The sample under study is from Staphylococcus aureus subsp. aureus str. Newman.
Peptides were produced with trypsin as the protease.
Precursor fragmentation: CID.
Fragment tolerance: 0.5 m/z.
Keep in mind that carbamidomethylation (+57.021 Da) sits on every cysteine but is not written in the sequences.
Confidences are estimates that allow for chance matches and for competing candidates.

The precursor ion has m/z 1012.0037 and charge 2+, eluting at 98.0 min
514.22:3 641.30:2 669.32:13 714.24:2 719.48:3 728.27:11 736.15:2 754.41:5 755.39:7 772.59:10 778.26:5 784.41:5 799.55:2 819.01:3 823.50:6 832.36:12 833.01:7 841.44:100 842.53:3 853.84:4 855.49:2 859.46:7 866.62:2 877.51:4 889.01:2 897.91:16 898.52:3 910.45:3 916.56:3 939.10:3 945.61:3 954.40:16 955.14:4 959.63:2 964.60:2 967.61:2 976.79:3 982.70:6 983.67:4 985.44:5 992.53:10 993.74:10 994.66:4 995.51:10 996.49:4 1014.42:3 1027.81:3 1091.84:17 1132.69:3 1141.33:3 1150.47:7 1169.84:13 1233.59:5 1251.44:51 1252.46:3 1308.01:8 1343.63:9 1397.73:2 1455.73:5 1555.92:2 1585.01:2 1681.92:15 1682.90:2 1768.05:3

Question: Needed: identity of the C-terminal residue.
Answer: K, that is, lysine.

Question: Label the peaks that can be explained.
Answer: 859.46 = y8, 916.56 = y9 +G, 1150.47 = y11 +HP, 1251.44 = y12 +T, 1455.73 = y14 +GF, 728.27 = y14^2, 1681.92 = y16 +PE, 841.44 = y16^2, 897.91 = y17^2 +L, 954.40 = y18^2 +L, 1768.05 = b17, 898.52 = y9-H2O, 995.51 = y10-H2O, 1132.69 = y11-H2O, 832.36 = y16-H2O^2, 855.49 = b8-H2O, 992.53 = b9-H2O, 772.59 = y7 or b7, 1252.46 = y12 iso1, 1682.90 = y16 iso1

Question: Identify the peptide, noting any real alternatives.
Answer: DLLPEGFTHPGSPNGTFTK[+8.0142] (prob. 99%)

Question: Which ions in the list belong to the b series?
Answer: b17.

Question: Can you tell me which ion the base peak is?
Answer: The signal at m/z 841.44 is annotated y16^2: the last 16 residues (PEGFTHPGSPNGTFTK), charge 2+.